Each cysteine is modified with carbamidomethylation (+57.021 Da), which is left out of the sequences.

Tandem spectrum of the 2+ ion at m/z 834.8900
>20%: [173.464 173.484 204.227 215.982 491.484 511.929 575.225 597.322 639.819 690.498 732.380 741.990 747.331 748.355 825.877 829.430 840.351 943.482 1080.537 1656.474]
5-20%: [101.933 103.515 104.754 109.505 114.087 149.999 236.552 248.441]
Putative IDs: {"SSSEPTHNPFQAPNR": "90%"}
Formula: C70H105N23O25; Theoretical neutral mass: 1667.7652 Da; Backbone bonds with an ion: 5 of 14; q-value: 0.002; From protein: Reticulon-like protein (rtn1, B6JZ25); Location: 2-16; Precursor neutral mass: 1667.765 Da
Interpreted peaks: 732.380 [y6], 829.430 [y7], 943.482 [y8], 1080.537 [y9], 639.819 [y11²⁺], 840.351 [b8], 825.877 [parent-H2O²⁺]

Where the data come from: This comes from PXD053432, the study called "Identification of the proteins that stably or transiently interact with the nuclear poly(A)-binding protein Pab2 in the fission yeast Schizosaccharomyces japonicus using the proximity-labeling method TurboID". Organism: Schizosaccharomyces japonicus. Conditions of this sample: material: vegetative cells; genotype: parental strain (untagged); treatment: no bait (parental control); extract: streptavidin enrichment of biotinylated proteins. Enzyme: trypsin. Fragmentation was carried out by HCD, with Orbitrap Fusion as the instrument.